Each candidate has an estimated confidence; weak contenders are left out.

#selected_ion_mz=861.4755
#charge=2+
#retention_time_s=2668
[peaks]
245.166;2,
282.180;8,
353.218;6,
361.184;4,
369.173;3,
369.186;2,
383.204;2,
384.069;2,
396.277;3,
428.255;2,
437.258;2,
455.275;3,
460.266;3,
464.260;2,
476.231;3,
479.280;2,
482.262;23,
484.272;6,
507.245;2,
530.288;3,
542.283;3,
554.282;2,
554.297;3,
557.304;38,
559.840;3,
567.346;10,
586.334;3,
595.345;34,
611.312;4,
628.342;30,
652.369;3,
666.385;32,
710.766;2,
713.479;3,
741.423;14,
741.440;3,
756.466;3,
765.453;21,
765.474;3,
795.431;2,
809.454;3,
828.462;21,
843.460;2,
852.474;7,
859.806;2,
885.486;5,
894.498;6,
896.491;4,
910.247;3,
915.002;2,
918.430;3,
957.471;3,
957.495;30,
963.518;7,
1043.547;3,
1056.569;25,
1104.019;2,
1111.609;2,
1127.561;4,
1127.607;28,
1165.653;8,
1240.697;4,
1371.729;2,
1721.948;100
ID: PALAELAVESLAPVGER
How sure: confident
Molecular formula: C76H128N20O25
Calculated mass: 1720.9359 Da
Error: +0.3 ppm
Intensity explained: 78%
Fragment annotation:
ion	m/z
b3	282.18
b4	353.22
y3	361.18
b5	482.26
y5	557.30
b6	595.35
y6-17	611.31
y6	628.34
b7	666.39
y7	741.42
b8	765.45
y8	828.46
p-18^2+	852.47
b9	894.50
y9	957.50
b10-18	963.52
y10	1056.57
y11	1127.61
b12	1165.65
y12	1240.70
p	1721.95

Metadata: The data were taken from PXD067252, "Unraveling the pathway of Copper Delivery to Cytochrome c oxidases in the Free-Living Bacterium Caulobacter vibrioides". Sampled organism(s): Caulobacter vibrioides NA1000. Experimental condition: strain: NA1000; material: whole cells. The proteins underwent trypsin digestion. Spectrometer: timsTOF Pro.